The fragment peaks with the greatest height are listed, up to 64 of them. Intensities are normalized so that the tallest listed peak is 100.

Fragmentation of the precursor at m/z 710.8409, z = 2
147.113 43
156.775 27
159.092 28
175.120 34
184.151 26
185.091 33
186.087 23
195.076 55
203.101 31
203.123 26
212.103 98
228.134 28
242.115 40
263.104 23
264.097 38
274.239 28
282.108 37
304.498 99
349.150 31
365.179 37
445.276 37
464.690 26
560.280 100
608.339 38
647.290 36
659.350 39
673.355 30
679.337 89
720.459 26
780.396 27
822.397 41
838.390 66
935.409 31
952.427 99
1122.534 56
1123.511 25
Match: NPSGINDDYGQLK
Confidence in the match: 99%
Chemical formula: C60H93N17O23
Error: +3.0 ppm
Intensity explained: 41%
Bond coverage: 7 of 12
Protein match: Nibrin (NBN, O60934)
Position in protein: 671-683
Taxon: Homo sapiens
Fragment matches: {"147.113": "y1+", "195.076": "b2-NH3+", "212.103": "b2+", "242.115": "PSG internal", "282.108": "b3-NH3+", "349.150": "YGQ internal", "445.276": "y4+", "608.339": "y5+", "838.390": "y7+", "935.409": "y8-NH3+", "952.427": "y8+", "1122.534": "y10+"}

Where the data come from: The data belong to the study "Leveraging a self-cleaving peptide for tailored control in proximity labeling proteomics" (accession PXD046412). This sample is of Homo sapiens origin. Conditions of this sample: material: cells; extract: streptavidin pull-down of biotinylated proteins. Protease: trypsin. MS used: Q Exactive HF. Processing: isotope clusters collapsed and converted to charge 1; other peaks left as measured.